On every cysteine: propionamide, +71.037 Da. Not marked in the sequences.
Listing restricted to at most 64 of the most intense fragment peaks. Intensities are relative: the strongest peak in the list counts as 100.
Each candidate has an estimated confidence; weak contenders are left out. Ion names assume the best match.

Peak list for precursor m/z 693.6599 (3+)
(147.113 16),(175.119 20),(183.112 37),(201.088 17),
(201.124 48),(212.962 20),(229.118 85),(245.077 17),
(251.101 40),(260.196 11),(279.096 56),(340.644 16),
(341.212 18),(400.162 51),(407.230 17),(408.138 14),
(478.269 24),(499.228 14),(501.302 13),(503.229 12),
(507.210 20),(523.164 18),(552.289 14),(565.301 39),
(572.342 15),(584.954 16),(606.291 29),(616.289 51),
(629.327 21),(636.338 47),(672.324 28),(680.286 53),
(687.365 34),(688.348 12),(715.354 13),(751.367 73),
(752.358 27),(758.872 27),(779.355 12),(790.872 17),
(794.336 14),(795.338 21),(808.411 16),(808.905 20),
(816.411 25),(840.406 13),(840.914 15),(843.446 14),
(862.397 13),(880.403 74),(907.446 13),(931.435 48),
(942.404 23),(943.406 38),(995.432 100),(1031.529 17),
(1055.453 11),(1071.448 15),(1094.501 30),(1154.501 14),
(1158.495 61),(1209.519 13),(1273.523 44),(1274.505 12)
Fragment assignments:
175.119 → y1
340.644 → y5^2+
400.162 → b3
499.228 → b4
606.291 → y15^3+
616.289 → y5-CH4SO
672.324 → prec-CH4SO^3+
680.286 → y5
715.354 → y6-CH4SO
758.872 → y13-CH4SO^2+
779.355 → y6
790.872 → y13^2+
808.411 → y14-CH4SO^2+
808.905 → y14-CH4SO^2+ iso1
840.406 → y14^2+
840.914 → y14^2+ iso1
843.446 → y7-CH4SO
907.446 → y7
1055.453 → b9-H2O
1154.501 → b10-H2O
Proposed peptides:
- DFHVDEQTTVKVPM(+15.99)M(+15.99)NR: 0.90
PTMs: oxidation on M14 and oxidation on M15; Formula: C87H139N25O30S2; Calculated monoisotopic mass: 2077.9561 Da; Mass error: +0.8 ppm; Share of listed intensity explained: 25%; Taxon: Bos taurus; Observed mass: 2077.958 Da; Order taken from the database: D1-F2, D5-V10, P13-N16

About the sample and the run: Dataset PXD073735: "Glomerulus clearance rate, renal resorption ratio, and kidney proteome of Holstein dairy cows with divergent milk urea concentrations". Sample origin: Bos taurus. Sample conditions: strain: German Holstein; material: kidney cortex and medulla; medium: total mixed ration, 15% crude protein. Protease: trypsin. Source instrument: Q Exactive HF.